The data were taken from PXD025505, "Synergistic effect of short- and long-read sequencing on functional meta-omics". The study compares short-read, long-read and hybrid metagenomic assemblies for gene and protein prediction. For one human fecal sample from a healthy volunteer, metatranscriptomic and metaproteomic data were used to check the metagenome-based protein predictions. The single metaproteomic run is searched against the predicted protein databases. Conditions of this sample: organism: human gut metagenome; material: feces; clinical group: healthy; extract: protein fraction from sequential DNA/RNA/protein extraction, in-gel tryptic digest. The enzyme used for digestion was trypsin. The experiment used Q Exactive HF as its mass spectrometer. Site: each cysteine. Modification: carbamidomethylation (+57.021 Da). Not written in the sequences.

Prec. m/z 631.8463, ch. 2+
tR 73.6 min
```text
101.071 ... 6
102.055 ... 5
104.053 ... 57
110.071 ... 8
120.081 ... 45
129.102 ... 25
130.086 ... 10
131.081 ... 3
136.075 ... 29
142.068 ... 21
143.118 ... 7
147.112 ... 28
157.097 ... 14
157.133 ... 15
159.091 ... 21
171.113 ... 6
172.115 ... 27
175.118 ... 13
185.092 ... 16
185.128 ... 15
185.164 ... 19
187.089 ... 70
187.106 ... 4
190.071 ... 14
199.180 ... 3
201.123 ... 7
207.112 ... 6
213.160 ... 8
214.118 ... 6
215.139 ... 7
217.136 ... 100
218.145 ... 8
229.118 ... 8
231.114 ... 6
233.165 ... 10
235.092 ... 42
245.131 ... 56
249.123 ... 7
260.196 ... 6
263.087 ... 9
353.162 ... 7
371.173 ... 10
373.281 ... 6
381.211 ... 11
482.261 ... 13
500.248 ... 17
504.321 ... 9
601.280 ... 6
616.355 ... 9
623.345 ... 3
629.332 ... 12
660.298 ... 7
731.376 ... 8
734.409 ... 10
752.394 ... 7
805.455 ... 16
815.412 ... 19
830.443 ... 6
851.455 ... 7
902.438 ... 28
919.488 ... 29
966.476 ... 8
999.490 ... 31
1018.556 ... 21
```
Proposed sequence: MLVNATEMLIK [50%]; or MLVNATEMLLK [50%]
Neutral mass: 1261.678 Da
Annotation, assuming the first:
Imm-E	102.055
Imm-M	104.053
y(1)-H2O	129.102
y(1)-NH3	130.086
y(1)	147.112
a(2)	217.136
b(2)	245.131
y(2)	260.196
y(3)	373.281
y(4)	504.321
y(6)	734.409
y(8)	919.488
y(9)	1018.556